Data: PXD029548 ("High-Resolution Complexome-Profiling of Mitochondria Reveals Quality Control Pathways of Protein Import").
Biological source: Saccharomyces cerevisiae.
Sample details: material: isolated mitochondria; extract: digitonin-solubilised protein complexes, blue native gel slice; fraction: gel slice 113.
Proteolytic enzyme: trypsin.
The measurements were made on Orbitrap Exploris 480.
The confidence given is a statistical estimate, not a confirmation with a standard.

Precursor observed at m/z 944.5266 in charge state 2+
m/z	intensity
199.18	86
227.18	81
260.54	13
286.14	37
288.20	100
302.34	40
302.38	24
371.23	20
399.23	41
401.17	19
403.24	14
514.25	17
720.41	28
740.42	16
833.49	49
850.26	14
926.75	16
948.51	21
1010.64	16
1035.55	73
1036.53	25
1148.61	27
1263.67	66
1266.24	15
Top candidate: IIIDGIDISDIGLFDLR
P(correct): 0.99
Formula: C86H142N20O27 | Calculated monoisotopic mass: 1887.0353 Da | Matched intensity: 77% | Bonds covered: 9 of 16 | Observed mass: 1887.039 Da | Order taken from the database: I3-I6, G12-F14, L16-R17
Assignments:
m/z 288.20: y2
m/z 199.18: a2
m/z 227.18: b2
m/z 1035.55: y9
m/z 1263.67: y11
m/z 833.49: y7
m/z 399.23: int(IIDG)
m/z 286.14: int(IDG)
m/z 720.41: y6
m/z 1148.61: y10
m/z 948.51: y8
m/z 401.17: int(DGID)
m/z 740.42: b7
m/z 403.24: y3